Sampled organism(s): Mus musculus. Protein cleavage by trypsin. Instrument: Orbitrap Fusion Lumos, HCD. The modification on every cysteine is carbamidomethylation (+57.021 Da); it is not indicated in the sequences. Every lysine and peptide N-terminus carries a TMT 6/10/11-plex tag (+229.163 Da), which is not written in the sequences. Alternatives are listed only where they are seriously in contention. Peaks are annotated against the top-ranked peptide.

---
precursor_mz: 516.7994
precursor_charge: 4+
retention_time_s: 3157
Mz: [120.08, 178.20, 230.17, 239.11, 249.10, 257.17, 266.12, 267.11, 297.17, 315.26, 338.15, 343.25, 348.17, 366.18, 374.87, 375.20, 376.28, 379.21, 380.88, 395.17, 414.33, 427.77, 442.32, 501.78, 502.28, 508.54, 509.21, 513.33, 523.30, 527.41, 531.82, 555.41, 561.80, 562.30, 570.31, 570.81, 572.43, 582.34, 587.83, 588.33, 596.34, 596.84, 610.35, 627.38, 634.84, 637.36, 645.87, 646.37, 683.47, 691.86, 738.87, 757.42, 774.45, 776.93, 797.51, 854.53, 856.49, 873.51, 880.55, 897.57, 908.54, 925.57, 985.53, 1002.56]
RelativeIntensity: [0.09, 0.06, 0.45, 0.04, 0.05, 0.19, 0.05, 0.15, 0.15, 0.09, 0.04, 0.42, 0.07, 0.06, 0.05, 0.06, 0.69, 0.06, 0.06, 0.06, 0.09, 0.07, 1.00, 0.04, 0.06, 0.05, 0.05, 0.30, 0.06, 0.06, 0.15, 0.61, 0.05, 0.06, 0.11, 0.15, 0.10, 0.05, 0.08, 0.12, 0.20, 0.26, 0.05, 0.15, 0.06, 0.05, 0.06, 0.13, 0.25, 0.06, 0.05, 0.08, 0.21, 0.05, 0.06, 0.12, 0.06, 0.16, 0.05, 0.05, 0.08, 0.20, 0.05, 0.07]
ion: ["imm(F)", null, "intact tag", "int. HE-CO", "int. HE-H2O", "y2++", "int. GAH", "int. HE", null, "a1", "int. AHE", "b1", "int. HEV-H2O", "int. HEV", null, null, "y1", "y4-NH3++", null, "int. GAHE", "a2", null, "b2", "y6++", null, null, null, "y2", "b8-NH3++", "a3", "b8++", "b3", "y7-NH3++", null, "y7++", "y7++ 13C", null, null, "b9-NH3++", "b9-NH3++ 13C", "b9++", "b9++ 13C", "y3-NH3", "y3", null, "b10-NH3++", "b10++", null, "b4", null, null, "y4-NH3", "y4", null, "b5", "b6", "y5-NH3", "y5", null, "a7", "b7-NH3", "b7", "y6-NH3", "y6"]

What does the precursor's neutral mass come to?
First m/z − 1.00728, then × 4: 2063.168 Da.

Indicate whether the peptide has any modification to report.
No reportable modification.

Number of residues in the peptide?
A total of 14 residues.

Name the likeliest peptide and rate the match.
LVLQNGAHEVFNHK
Assignment confidence: 99%

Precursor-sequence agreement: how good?
The computed m/z is 516.7993; the error is therefore +0.1 ppm.

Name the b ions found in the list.
b1, b2, b3, b4, b5, b6, b7, b8, b9 and b10.